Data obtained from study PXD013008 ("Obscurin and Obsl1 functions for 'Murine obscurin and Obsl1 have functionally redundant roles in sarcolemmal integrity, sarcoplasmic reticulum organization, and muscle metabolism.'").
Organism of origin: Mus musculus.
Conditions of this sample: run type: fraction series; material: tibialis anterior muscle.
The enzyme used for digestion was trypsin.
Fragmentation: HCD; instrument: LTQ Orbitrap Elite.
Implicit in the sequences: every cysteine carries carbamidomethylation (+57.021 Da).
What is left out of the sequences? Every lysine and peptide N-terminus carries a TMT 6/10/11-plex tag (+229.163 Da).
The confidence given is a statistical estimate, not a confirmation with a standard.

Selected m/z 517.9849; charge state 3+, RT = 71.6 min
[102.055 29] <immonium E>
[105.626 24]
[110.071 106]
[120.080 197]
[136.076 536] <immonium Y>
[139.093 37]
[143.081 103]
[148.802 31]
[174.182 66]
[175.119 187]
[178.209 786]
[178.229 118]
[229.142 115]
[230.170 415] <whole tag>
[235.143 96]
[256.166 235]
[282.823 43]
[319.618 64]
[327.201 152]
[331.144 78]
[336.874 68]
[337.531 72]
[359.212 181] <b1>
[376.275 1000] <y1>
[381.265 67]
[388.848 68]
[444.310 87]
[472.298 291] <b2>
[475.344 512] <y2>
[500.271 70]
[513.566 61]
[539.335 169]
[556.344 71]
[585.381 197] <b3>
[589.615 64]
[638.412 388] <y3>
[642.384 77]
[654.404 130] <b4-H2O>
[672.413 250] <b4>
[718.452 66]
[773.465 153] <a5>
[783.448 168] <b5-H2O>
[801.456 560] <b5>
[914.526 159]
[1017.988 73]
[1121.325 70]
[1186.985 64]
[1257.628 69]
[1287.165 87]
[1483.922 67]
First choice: ELLSELYVK - confident, 99%
Modified residues: only the fixed ones | Formula: C67[13C]8H124N12[15N]2O20 | Monoisotopic mass: 1550.9325 Da | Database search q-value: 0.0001 | From protein: Phosphorylase b kinase regulatory subunit alpha, skeletal muscle isoform (Phka1, P18826) | Position in protein: 809-817 | Protein's organism: Mus musculus | Measured neutral mass: 1550.933 Da